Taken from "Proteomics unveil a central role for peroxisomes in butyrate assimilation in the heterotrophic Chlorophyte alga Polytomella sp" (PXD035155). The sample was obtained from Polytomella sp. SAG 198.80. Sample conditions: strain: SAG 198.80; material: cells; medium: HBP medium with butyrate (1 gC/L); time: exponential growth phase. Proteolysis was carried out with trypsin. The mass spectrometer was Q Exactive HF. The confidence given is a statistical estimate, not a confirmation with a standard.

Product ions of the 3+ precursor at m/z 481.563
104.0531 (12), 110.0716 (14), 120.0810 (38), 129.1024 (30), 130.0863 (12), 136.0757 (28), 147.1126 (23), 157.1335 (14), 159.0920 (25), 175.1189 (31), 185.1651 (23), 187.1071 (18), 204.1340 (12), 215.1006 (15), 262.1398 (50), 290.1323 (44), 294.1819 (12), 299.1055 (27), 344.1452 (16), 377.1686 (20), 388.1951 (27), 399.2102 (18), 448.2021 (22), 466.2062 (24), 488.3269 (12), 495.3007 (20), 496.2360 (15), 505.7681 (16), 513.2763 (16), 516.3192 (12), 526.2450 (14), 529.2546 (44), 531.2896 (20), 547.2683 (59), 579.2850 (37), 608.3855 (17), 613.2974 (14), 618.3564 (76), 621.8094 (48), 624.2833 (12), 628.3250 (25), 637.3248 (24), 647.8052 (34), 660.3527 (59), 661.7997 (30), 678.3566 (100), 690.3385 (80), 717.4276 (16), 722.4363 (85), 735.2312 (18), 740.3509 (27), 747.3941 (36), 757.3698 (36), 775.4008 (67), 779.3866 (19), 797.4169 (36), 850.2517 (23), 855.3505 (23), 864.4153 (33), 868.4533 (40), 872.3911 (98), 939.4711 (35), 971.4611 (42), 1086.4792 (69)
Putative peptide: MWDAAAHLVADDK
P(correct): 0.99
Chemical formula: C63H95N17O20S; Explained intensity: 29%; Bond coverage: 10 of 12; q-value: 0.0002; Observed mass: 1441.667 Da; Residues the ladder does not order: M1-D3
Peak assignments: 104.0531 (imm(M)), 110.0716 (imm(H)), 129.1024 (y1-H2O+), 130.0863 (y1-NH3+), 147.1126 (y1+), 159.0920 (imm(W)), 262.1398 (y2+), 290.1323 (a2+), 377.1686 (y3+), 399.2102 (y7++), 448.2021 (y4+), 505.7681 (y10++), 529.2546 (y5-H2O+), 547.2683 (y5+), 647.8052 (y12-NH3++), 660.3527 (y6+), 797.4169 (y7+), 868.4533 (y8+), 939.4711 (y9+)
Probably mixed in: AAIVDVDEVMNHK (3+, m/z 480.91): 628.3250 (y5+), 757.3698 (y6+), 872.3911 (y7+), 971.4611 (y8+)